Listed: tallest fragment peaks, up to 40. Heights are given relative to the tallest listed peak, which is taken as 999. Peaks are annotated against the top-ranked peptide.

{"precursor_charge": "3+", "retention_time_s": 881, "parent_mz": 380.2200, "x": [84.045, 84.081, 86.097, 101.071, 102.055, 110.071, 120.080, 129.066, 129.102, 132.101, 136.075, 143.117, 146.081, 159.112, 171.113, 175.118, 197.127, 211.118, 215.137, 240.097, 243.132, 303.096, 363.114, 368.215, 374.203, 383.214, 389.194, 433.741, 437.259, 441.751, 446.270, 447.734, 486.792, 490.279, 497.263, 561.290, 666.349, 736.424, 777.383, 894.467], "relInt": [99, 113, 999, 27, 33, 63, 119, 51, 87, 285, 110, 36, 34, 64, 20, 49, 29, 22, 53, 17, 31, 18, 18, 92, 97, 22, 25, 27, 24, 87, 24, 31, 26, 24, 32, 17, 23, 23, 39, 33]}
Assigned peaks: immonium E-H2O = 84.05 | immonium K-NH3 = 84.08 | immonium L/I = 86.10 | immonium E = 102.06 | immonium H = 110.07 | y1+ = 132.10 | internal-AV-CO = 143.12 | internal-AV = 171.11 | a2+ = 215.14 | b2+ = 243.13 | b7-H2O++ = 374.20 | b7++ = 383.21 | b8++ = 447.73 | b6+ = 666.35 | b8+ = 894.47
First choice: IEHSKAVEIL
Probability correct: 99%
Mods: none
Chemical formula: C51H87N13O16
Theoretical neutral mass: 1137.6394 Da
Error: -1.1 ppm
Intensity explained: 64%
Bond coverage: 5 of 9
Protein match: PDZ domain-containing protein 11 (PDZD11, Q5EBL8)
Residues: 105-114
Observed mass: 1137.638 Da
Order not fixed by the main ion series: I1-E2, H3-A6

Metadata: This one is from Homo sapiens. Conditions of this sample: material: kidney tumour tissue; clinical group: renal cell carcinoma; extract: HLA class I immunopeptides (W6/32 immunoprecipitation); fraction: 2. The experiment did not involve protease digestion of the sample. The spectra were recorded on Q Exactive HF.